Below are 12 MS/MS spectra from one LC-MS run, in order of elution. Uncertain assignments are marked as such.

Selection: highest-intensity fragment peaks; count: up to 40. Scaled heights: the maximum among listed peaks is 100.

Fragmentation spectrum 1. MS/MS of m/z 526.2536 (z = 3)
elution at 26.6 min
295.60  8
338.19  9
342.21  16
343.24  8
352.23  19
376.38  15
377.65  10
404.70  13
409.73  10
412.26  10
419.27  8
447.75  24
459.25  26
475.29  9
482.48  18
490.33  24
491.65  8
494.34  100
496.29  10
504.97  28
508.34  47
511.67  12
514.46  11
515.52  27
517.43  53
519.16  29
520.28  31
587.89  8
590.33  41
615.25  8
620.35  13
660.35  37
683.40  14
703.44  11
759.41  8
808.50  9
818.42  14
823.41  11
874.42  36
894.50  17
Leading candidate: [TMT6plex]-DAEDVDLN[Deamidated]HYR [very strong, 98%]
Peaks accounted for:
y2	338.19
y3	475.29
y4	590.33
y4²⁺	295.60
y5	703.44
y5²⁺	352.23
y6	818.42
y6²⁺	409.73
y7²⁺	459.25
b4	660.35
b5	759.41
b6	874.42
b7²⁺	494.34
b9²⁺	620.35
precursor-H2O³⁺	520.28

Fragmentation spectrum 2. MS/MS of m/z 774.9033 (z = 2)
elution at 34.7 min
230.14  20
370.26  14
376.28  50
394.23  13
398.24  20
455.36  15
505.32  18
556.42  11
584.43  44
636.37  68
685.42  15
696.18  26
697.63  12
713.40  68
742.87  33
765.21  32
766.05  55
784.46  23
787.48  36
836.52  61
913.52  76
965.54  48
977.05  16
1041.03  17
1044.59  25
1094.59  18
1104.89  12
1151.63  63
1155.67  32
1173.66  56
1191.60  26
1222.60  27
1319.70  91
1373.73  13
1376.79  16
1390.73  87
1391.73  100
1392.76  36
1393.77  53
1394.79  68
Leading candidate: [TMT6plex]-PAGEEAEMEK[TMT6plex] [very strong, 99%]
Peaks accounted for:
y1	376.28
y2	505.32
y3	636.37
y5	836.52
y6	965.54
y7	1094.59
y8	1151.63
y9	1222.60
b2	398.24
b3	455.36
b4	584.43
b5	713.40
b6	784.46
b7	913.52
b8	1044.59
b9	1173.66
a2	370.26
a4	556.42
a5	685.42
precursor-H2O²⁺	766.05

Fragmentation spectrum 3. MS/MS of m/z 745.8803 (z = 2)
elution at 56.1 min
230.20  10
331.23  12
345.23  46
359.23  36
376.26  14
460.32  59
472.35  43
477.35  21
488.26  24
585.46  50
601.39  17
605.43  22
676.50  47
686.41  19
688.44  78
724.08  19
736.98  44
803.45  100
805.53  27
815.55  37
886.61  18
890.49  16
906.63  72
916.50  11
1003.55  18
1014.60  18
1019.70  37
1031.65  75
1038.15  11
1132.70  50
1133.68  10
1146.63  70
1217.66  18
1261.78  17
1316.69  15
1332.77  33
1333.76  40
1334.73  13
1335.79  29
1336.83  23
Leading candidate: [TMT6plex]-EQ[Deamidated]ISDIDDAVR [very strong, 99%]
Peaks accounted for:
y3	345.23
y7	803.45
y8	890.49
y9	1003.55
y10	1132.70
b1	359.23
b2	488.26
b3	601.39
b6	916.50
b7	1031.65
b8	1146.63
b9	1217.66
b10	1316.69
b7-NH3	1014.60
a1	331.23
y4 or a2	460.32
y6 or b4	688.44
precursor-H2O²⁺	736.98
y10 13C	1133.68

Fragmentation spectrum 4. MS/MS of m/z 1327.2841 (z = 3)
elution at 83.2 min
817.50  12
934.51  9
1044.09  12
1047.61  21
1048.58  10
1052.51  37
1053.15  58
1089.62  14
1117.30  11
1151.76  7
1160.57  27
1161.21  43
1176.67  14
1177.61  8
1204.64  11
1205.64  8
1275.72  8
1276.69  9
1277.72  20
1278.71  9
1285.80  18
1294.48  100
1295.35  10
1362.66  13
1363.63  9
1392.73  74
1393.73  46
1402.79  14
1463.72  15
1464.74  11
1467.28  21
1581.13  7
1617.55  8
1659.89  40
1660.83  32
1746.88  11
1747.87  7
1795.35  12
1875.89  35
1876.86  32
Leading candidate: [TMT6plex]-MATSQADIETDPGISEPDGATAQTSADGSQAQNLESR selected as M+1 [strong, 90%]
Peaks accounted for:
y7	817.50
y10	1089.62
y11	1204.64
y12	1275.72
y13	1362.66
y14	1463.72
y21²⁺	1052.51
y22²⁺	1117.30
y23²⁺	1160.57
y26²⁺	1294.48
y31²⁺	1581.13
b7	934.51
b8	1047.61
b9	1176.67
b10	1277.72
b11	1392.73
b14	1659.89
b15	1746.88
b16	1875.89
b31²⁺	1617.55
y23-H2O²⁺	1151.76
b8 13C	1048.58
b9 13C	1177.61
y11 13C	1205.64
b10 13C	1278.71
y13 13C	1363.63
b11 13C	1393.73
y14 13C	1464.74
b14 13C	1660.83
b15 13C	1747.87
b16 13C	1876.86

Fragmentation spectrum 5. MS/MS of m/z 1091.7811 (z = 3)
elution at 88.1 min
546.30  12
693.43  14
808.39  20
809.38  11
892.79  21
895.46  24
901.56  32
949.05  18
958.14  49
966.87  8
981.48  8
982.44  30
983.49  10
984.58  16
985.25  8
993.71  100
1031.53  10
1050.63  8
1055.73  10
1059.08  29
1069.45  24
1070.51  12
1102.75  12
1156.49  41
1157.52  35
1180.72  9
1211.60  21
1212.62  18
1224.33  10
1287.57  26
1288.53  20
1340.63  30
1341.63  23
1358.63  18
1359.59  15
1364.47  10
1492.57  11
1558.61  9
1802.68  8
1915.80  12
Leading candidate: [TMT6plex]-FDSQC[Carbamidomethyl]NTEEGC[Carbamidomethyl]DELAMSSSSDFQQDR selected as M+1 [moderate, 75%] or [TMT6plex]-FDSQC[Carbamidomethyl]N[Deamidated]TEEGC[Carbamidomethyl]DELAMSSSSDFQQDR [very weak, 10%] or other [very weak, 15%]
The 1 Da shift has two readings: isotope or deamidation.
Peaks accounted for for the leading candidate:
y4	546.30
y5	693.43
y6	808.39
y7	895.46
y8	982.44
y9	1069.45
y10	1156.49
y11	1287.57
y12	1358.63
y17²⁺	966.87
y18²⁺	1031.53
b6	981.48
b8	1211.60
b9	1340.63
b13²⁺	901.56
b14²⁺	958.14
b15²⁺	993.71
b16²⁺	1059.08
b17²⁺	1102.75
b22²⁺	1364.47
b24²⁺	1492.57
y17-NH3	1915.80
b14-H2O²⁺	949.05
b15-H2O²⁺	984.58
b19-H2O²⁺	1180.72
y6 13C	809.38
y8 13C	983.49
y9 13C	1070.51
y10 13C	1157.52
b8 13C	1212.62
y11 13C	1288.53
b9 13C	1341.63
y12 13C	1359.59

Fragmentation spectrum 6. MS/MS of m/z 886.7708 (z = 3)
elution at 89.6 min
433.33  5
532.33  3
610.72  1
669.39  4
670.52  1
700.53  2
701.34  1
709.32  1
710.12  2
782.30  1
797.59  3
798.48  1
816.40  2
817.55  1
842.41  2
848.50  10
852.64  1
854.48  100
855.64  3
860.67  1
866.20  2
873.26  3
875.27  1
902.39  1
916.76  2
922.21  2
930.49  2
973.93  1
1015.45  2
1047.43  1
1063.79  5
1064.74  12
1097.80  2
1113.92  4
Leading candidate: [TMT6plex]-HTFS[Phospho]GVASVESSSGEAFHVGK[TMT6plex] [very weak, 35%] or [TMT6plex]-HTFSGVAS[Phospho]VESSSGEAFHVGK[TMT6plex] [very weak, 15%] or [TMT6plex]-HTFSGVASVESSS[Phospho]GEAFHVGK[TMT6plex] [very weak, 10%] or [TMT6plex]-HTFSGVASVES[Phospho]SSGEAFHVGK[TMT6plex] [very weak, 10%] or other [very weak, 30%]
Too few site-determining ions to place the modification firmly.
Peaks accounted for for the leading candidate:
y2	433.33
y3	532.33
y4	669.39
b19²⁺	1113.92
b16-H3PO4²⁺	873.26
b18-H3PO4²⁺	1015.45
b19-H3PO4²⁺	1064.74
precursor-H3PO4³⁺	854.48
y4 13C	670.52

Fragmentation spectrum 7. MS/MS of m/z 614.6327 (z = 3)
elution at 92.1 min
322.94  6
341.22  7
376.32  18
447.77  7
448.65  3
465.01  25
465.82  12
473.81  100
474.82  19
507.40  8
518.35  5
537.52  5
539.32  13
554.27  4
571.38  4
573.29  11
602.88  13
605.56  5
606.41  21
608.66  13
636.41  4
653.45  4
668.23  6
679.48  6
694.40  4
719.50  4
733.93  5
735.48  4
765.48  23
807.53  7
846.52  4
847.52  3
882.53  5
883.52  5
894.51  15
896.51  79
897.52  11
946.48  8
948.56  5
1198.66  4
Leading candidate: [TMT6plex]-C[Carbamidomethyl]VFEMPNEN[Deamidated]DK[TMT6plex] [strong, 90%]
Peaks accounted for:
y1	376.32
y3	606.41
y4	735.48
y6	946.48
y6²⁺	473.81
y7²⁺	539.32
b3	636.41
b4	765.48
b5	896.51
b7²⁺	554.27
b10²⁺	733.93
y6-H2O²⁺	465.01
precursor-H2O³⁺	608.66
b5 13C	897.52

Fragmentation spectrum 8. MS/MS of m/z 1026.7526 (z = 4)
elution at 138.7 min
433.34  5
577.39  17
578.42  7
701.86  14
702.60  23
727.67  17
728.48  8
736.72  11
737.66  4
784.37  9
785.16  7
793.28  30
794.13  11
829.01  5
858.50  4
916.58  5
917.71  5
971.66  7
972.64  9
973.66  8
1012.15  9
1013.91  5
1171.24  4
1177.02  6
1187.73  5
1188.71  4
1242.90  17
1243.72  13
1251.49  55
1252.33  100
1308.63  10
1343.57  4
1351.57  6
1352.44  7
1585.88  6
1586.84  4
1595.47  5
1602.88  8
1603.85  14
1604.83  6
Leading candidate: [TMT6plex]-IEEQELSENTSLPAEEANGSLSEEEANGPELGSGK[TMT6plex] selected as M+1 [moderate, 70%] or [TMT6plex]-IEEQELSENTSLPAEEANGSLSEEEAN[Deamidated]GPELGSGK[TMT6plex] [very weak, 10%] or [TMT6plex]-IEEQELSENTSLPAEEAN[Deamidated]GSLSEEEANGPELGSGK[TMT6plex] [very weak, 5%]
The 1 Da shift has two readings: isotope or deamidation.
Peaks accounted for for the leading candidate:
y2	433.34
y4	577.39
y7	916.58
y23²⁺	1251.49
y25²⁺	1351.57
b5	858.50
b6	971.66
b8	1187.73
b10²⁺	701.86
b12	1602.88
y4 13C	578.42
b8 13C	1188.71

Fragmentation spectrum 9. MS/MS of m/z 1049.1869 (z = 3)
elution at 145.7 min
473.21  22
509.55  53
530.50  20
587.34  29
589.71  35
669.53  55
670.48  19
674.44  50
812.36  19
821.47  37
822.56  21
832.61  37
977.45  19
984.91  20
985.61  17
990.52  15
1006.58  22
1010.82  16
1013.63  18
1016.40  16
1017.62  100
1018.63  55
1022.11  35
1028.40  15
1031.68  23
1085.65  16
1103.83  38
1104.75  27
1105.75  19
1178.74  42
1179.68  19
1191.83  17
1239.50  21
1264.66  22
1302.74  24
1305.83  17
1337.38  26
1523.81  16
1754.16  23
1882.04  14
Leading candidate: [TMT6plex]-VNLIYGTISDGC[Carbamidomethyl]TEQSC[Carbamidomethyl]PVM[Oxidation]SGGPK[TMT6plex] selected as M+1 [strong, 95%]
Peaks accounted for:
y3	530.50
y4	587.34
y5	674.44
y6	821.47
y8	1017.62
y8²⁺	509.55
y9²⁺	589.71
y10	1264.66
b4	669.53
b5	832.61
b7	990.52
b8	1103.83
b10	1305.83
b16²⁺	984.91
b8-H2O	1085.65
b13²⁺ or y13²⁺	812.36
b4 13C	670.48
y6 13C	822.56
y8 13C	1018.63
b8 13C	1104.75

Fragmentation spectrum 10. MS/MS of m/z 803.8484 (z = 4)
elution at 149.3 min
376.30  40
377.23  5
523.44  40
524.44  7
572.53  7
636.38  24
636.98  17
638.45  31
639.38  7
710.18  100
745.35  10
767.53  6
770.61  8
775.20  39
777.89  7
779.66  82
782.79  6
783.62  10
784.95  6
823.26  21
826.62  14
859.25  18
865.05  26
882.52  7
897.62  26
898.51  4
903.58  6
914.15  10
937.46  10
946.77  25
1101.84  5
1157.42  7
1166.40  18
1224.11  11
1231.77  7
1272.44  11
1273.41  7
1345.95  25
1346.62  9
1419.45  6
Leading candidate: [TMT6plex]-EEEIHIYQFPEC[Carbamidomethyl]DS[Phospho]DEDEDFK[TMT6plex] [strong, 95%]
Peaks accounted for:
y1	376.30
y2	523.44
y3	638.45
y4	767.53
y5	882.52
y10²⁺	784.95
b7²⁺	572.53
b8²⁺	636.38
b9²⁺	710.18
b11²⁺	823.26
b15²⁺	1101.84
b16²⁺	1166.40
b19²⁺	1345.95
precursor-H3PO4⁴⁺	779.66
y1 13C	377.23
y2 13C	524.44
y3 13C	639.38

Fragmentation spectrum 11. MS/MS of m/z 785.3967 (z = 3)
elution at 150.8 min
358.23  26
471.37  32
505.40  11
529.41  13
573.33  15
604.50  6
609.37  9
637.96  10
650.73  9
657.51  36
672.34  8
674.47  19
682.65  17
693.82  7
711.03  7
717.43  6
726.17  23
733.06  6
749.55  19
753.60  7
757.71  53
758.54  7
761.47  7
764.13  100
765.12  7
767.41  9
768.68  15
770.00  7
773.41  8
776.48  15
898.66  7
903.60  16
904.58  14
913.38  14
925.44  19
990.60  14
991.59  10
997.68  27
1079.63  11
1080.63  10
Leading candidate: [TMT6plex]-LADFGFAQHM[Oxidation]SPWDEK[TMT6plex] selected as M+1 [weak, 50%] or other [weak, 50%]
Peaks accounted for:
y2	505.40
y5	903.60
y6	990.60
y8²⁺	637.96
y13²⁺	913.38
b3	529.41
b8	1079.63
b10²⁺	682.65
b11²⁺	726.17
y6 13C	991.59
b8 13C	1080.63

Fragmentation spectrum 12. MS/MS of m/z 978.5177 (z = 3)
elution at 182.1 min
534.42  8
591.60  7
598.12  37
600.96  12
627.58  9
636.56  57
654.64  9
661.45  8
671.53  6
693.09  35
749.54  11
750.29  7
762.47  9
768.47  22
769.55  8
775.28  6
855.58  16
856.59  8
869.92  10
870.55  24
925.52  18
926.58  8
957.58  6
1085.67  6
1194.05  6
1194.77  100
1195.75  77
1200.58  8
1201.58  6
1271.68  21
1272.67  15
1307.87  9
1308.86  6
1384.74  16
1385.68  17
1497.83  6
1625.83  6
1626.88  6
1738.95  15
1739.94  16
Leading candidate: [TMT6plex]-ATMQTYC[Carbamidomethyl]DAILQIPELSPHSAK[TMT6plex] selected as M+1 [very strong, 99%]
Peaks accounted for:
y3	534.42
y4	671.53
y5	768.47
y6	855.58
y9	1194.77
y9²⁺	598.12
y10	1307.87
y10²⁺	654.64
y12²⁺	775.28
b4	661.45
b5	762.47
b6	925.52
b7	1085.67
b8	1200.58
b8²⁺	600.96
b9	1271.68
b9²⁺	636.56
b10	1384.74
b10²⁺	693.09
b11	1497.83
b11²⁺	749.54
b12	1625.83
b13	1738.95
b13²⁺	869.92
y5 13C	769.55
y6 13C	856.59
b6 13C	926.58
y9 13C	1195.75
b8 13C	1201.58
b9 13C	1272.67
y10 13C	1308.86
b10 13C	1385.68
b12 13C	1626.88
b13 13C	1739.94

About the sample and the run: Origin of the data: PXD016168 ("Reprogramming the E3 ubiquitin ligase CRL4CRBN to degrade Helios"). Taxon: Homo sapiens. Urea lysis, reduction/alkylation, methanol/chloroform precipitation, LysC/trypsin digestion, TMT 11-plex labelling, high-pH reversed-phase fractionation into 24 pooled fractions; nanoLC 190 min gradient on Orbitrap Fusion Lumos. The sample: run type: fraction series; strain: Jurkat; material: cells; health: T-cell acute lymphoblastic leukemia cell line; time: 4 hours; tmt channels: vehicle (DMSO) x3, ALV1 1 µM, ALV2 1 µM; fraction: 11. Proteolysis: trypsin. Fragmentation: CID; instrument: Orbitrap Fusion Lumos. Low-resolution MS/MS; allow 0.5 m/z on fragment masses.